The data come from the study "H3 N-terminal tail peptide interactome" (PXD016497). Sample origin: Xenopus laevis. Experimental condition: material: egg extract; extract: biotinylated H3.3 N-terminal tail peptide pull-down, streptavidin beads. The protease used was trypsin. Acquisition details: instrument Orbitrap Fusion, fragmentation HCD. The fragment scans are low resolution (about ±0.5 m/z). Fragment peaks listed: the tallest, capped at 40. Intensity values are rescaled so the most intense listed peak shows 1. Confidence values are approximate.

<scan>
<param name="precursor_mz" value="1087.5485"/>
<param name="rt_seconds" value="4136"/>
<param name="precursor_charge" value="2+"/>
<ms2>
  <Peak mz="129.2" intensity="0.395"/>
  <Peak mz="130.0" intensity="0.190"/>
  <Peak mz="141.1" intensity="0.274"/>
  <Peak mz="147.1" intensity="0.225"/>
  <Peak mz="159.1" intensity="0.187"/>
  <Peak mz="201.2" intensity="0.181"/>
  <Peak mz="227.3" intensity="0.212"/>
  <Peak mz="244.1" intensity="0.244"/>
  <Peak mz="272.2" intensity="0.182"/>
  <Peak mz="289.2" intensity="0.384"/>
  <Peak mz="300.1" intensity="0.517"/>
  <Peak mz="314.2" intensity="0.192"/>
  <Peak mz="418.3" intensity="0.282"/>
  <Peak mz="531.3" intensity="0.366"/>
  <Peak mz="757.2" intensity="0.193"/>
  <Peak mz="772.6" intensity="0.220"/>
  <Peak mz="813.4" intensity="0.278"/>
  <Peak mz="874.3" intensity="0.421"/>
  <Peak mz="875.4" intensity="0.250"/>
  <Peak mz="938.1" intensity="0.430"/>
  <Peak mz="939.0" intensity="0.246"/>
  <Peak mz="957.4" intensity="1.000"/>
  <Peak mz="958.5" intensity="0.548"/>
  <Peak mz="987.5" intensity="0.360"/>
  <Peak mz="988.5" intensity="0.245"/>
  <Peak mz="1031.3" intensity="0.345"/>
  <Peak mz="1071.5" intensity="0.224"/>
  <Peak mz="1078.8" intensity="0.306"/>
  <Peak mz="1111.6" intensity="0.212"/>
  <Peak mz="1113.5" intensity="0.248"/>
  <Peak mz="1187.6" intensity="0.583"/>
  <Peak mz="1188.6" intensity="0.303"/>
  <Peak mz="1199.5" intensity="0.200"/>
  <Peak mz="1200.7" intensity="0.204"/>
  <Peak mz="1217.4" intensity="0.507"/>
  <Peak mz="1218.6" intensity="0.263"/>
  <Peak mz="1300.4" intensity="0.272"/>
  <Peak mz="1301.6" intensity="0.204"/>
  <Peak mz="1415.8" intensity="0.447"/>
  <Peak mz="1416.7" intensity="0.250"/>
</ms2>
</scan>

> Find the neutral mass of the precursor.
Neutral mass: 2173.082 Da; formula: (m/z − 1.00728) × 2.

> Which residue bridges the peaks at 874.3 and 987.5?
The peaks are 113.2 apart, matching leucine or isoleucine (L/I) with residue mass 113.1.

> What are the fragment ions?
y1 at 147.1; y3 at 289.2; y4 at 418.3; y5 at 531.3; y9 at 957.4; y11 at 1187.6; y13 at 1415.8; y14^2 at 772.6; y17^2 at 938.1; y18^2 at 1031.3; b2 at 300.1; b7 at 874.3; b8 at 987.5; y1-18 at 129.2; y2-17 at 201.2; b9-17 at 1071.5; b10-18 at 1199.5; a2 at 272.2; precursor-18^2 at 1078.8; imm. W at 159.1; b7+i at 875.4; y9+i at 958.5; b8+i at 988.5; y11+i at 1188.6; y13+i at 1416.7

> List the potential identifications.
- IWSEDKDITEPESILEAAK [99%]

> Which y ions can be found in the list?
y1, y3, y4, y5, y9, y11, y13, y14, y17 and y18.

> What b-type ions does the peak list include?
b2, b7 and b8.

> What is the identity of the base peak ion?
The peak at m/z 957.4 belongs to y9, i.e. the last 9 residues (PESILEAAK), charge 1+.